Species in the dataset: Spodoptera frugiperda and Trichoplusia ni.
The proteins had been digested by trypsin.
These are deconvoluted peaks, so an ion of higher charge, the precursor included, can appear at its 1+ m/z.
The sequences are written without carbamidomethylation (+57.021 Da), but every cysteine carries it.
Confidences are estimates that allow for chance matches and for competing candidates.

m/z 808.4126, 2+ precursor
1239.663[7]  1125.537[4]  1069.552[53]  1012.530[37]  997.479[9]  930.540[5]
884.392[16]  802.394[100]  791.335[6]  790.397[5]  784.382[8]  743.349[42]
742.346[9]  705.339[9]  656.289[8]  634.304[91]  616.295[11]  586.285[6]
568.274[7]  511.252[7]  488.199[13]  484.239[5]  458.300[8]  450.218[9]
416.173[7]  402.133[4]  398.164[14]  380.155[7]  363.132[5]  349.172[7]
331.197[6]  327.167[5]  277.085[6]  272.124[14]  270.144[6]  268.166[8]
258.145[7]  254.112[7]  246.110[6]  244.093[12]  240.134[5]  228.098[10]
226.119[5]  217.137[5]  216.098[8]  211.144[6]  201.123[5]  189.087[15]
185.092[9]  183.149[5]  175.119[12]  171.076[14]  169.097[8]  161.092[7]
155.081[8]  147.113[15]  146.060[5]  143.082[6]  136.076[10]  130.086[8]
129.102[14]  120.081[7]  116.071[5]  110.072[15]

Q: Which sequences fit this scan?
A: {"STTSGLGPLPAPSTSDK": "firm"}

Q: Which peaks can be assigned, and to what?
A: y1 (147.113), y3 (349.172), y4 (450.218), y6 (634.304), y7 (705.339), y8 (802.394), y10 (1012.530), y11 (1069.552), y13 (1239.663), b2 (189.087), y1-18 (129.102), y1-17 (130.086), y6-18 (616.295), y8-18 (784.382), b2-18 (171.076), b3-18 (272.124), b5-18 (416.173), b7-18 (586.285), a2 (161.092), internal GP (155.081), internal PA (169.097), internal PL-28 (183.149), internal PS (185.092), internal PL (211.144), internal TSG-18 (228.098), internal SGL-18 (240.134), internal TSG (246.110), internal SGL (258.145), internal LGP (268.166), internal PSTSD (488.199)